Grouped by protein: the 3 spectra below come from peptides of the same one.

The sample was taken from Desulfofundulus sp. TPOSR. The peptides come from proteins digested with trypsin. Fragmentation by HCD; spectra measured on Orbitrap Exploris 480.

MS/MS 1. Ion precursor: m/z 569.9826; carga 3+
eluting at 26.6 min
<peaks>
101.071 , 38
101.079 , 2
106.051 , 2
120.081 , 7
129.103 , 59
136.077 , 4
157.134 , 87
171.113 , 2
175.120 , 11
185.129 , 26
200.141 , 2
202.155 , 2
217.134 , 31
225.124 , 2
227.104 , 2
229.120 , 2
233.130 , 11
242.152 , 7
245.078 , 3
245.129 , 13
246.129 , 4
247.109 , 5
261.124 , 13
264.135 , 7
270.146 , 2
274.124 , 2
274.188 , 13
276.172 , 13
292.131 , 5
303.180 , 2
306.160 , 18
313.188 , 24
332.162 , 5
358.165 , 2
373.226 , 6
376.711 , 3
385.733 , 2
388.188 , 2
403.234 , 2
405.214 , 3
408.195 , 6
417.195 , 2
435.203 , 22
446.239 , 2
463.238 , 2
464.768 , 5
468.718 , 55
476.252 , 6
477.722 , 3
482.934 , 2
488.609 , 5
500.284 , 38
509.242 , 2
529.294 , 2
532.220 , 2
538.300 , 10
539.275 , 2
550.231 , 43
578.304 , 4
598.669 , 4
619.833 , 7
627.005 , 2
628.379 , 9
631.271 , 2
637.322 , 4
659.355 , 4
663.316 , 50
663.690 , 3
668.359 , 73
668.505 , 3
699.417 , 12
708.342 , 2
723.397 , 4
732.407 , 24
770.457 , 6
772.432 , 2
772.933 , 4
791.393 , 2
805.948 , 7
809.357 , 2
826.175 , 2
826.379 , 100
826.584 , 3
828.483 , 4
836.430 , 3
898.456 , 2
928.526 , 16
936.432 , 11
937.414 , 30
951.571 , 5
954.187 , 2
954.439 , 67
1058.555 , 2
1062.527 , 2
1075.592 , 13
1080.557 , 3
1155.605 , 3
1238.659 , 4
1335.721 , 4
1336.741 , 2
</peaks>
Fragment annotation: 175.120: y1 +R; 274.188: y2 +V; 403.234: y3 +E; 500.284: y4 +P; 628.379: y5 +K; 699.417: y6 +A; 770.457: y7 +A; 385.733: y7++; 928.526: y9 +TG; 464.768: y9++; 1075.592: y10 +F; 538.300: y10++; 1238.659: y11 +Y; 619.833: y11++; 1335.721: y12 +P; 668.359: y12++; 732.407: y13++ +K; 488.609: y13+++; 805.948: y14++ +F; 245.129: b2 +PF; 373.226: b3 +K; 1080.557: b10; 1058.555: y10-NH3; 529.294: y10-H2O++; 659.355: y12-H2O++; 723.397: y13-H2O++; 217.134: a2; 408.195: int PYF; 509.242: int PYFT; 120.081: imm F; 136.077: imm Y
Candidate sequences:
  PFKPYFTGAAKPEVR | confident, 99%

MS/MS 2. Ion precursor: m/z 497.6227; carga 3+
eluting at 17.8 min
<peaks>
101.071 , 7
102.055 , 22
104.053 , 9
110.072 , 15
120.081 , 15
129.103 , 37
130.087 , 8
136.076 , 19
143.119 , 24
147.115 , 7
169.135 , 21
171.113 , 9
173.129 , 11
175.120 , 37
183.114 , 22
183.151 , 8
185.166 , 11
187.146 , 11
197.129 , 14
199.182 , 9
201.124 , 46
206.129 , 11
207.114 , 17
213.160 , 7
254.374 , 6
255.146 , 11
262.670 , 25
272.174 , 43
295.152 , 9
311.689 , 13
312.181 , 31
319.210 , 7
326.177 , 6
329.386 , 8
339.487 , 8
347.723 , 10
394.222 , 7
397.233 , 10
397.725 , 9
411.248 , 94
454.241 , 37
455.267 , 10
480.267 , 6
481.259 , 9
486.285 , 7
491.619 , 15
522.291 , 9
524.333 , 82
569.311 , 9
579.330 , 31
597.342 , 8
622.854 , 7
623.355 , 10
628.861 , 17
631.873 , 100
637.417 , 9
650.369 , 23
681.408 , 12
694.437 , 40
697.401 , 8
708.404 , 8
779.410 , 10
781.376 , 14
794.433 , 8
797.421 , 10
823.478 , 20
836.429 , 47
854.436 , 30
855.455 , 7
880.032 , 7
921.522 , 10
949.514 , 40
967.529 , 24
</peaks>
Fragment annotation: 175.120: y1 +R; 312.181: y2 +H; 411.248: y3 +V; 206.129: y3++; 524.333: y4 +I; 262.670: y4++; 637.417: y5 +I; 319.210: y5++; 694.437: y6 +G; 347.723: y6++; 823.478: y7 +E; 631.873: y11++; 681.408: y12++ +V; 569.311: b5; 797.421: b7 +VE; 854.436: b8 +G; 967.529: b9 +I; 295.152: y2-NH3; 394.222: y3-NH3; 623.355: y11-NH3++; 454.241: b4-H2O; 650.369: b6-H2O; 326.177: b6-NH3++; 779.410: b7-H2O; 836.429: b8-H2O; 949.514: b9-H2O; 102.055: a1; 201.124: a2; 491.619: prec-H2O+++; 143.119: int GI-CO; 169.135: int PV-CO; 171.113: int GI; 185.166: int IV-CO; 197.129: int PV; 213.160: int IV; 110.072: imm H
Candidate sequences:
  EVSRPVEGIIVHR | confident, 99%

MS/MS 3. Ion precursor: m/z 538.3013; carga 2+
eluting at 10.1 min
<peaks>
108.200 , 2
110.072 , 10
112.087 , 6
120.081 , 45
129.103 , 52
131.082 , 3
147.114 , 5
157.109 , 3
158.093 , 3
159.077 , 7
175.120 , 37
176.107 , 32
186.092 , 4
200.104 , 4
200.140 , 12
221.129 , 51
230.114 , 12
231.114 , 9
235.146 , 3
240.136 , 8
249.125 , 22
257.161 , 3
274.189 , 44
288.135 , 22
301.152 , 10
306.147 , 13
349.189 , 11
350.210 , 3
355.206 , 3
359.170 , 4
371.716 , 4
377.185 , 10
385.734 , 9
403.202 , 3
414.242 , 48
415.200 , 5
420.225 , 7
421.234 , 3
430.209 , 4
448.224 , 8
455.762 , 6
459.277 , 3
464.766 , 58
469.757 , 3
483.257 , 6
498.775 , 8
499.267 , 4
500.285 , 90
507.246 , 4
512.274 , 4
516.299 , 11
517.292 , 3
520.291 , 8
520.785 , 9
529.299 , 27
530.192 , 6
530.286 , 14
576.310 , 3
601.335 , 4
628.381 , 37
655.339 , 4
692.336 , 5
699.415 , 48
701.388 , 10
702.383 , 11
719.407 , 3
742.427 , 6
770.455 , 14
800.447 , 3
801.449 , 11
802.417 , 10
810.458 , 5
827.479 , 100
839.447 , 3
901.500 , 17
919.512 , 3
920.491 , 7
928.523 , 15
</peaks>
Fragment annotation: 175.120: y1 +R; 274.189: y2 +V; 500.285: y4 +PE; 628.381: y5 +K; 699.415: y6 +A; 350.210: y6++; 770.455: y7 +A; 385.734: y7++; 827.479: y8 +G; 414.242: y8++; 928.523: y9 +T; 464.766: y9++; 249.125: b2 +FT; 306.147: b3 +G; 377.185: b4 +A; 448.224: b5 +A; 576.310: b6 +K; 802.417: b8 +PE; 157.109: y1-H2O; 158.093: y1-NH3; 257.161: y2-NH3; 483.257: y4-NH3; 810.458: y8-NH3; 455.762: y9-H2O++; 231.114: b2-H2O; 288.135: b3-H2O; 359.170: b4-H2O; 430.209: b5-H2O; 221.129: a2; 349.189: a4; 420.225: a5; 529.299: prec-H2O++; 131.082: int TG-CO; 159.077: int TG; 200.104: int GAA; 200.140: int AK; 230.114: int TGA; 301.152: int TGAA; 112.087: imm R-NH3; 120.081: imm F
Candidate sequences:
  FTGAAKPEVR | confident, 99%

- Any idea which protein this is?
  Alanine--tRNA ligase (alaS, A0A1M6ID53, Desulfofundulus thermosubterraneus).

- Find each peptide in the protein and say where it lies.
  PFKPYFTGAAKPEVR (44-58), FTGAAKPEVR (49-58), EVSRPVEGIIVHR (522-534).

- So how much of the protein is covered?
  Residues covered: 28; residues in the protein: 878; coverage: 3%.